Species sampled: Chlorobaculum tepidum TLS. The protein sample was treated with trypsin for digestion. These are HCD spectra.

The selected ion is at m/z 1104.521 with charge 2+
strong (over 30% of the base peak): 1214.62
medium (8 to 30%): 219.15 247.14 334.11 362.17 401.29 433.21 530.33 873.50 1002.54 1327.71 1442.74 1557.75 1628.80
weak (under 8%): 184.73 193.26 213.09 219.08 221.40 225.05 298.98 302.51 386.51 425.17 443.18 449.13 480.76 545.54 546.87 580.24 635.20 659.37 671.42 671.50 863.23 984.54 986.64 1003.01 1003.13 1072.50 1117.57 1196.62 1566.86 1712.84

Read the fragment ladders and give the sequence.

Precursor at m/z 1104.521 and 2+, hence neutral mass 2207.027 Da.

y ions in order from the C-terminus, measured from water plus a proton (19.018):
y(n) 401.29: +382.27 = a gap that this step does not resolve
y(n) 530.33: +129.04 = E
y(n) 659.37: +129.04 = E
y(n) 873.50: +214.13 = tentatively L/I + T, order unknown
y(n) 1002.54: +129.04 = E
y(n) 1117.57: +115.03 = D
y(n) 1214.62: +97.05 = P
y(n) 1327.71: +113.09 = L/I
y(n) 1442.74: +115.03 = D
y(n) 1557.75: +115.01 = D
y(n) 1628.80: +71.05 = A
The whole peptide (MH+) lies 579.23 above the last y ion, matching a gap that this step does not resolve

b ions, from the N-terminus, starting at a proton (1.007):
b2 247.14: +246.13 = tentatively F + V, order unknown
b3 362.17: +115.03 = D
b4 433.21: +71.04 = A
b5 580.24: +147.03 = M(+15.99)

Combined: <246.13>DAM[Oxidation]ADDLPDE<214.13>EE<382.27>. These steps give only the mass of each gap. L stands for leucine or isoleucine, which have the same mass.

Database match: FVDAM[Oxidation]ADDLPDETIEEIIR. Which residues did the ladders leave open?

246.13 = FV (calculated 246.137)
214.13 = TI (calculated 214.132)
382.27 = IIR (calculated 382.269)
Peptide mass: 2207.030 Da (calculated).

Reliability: 0.99
Labelled peaks: [(213.09, "int. PD"), (219.08, "int. AM[Oxidation]"), (219.15, "a2"), (247.14, "b2"), (334.11, "int. DAM[Oxidation]"), (362.17, "b3"), (401.29, "y3"), (433.21, "b4"), (443.18, "int. PDET"), (449.13, "int. M[Oxidation]ADD"), (530.33, "y4"), (580.24, "b5"), (659.37, "y5"), (873.50, "y7"), (984.54, "y8-H2O"), (1002.54, "y8"), (1117.57, "y9"), (1196.62, "y10-H2O"), (1214.62, "y10"), (1327.71, "y11"), (1442.74, "y12"), (1557.75, "y13"), (1628.80, "y14")]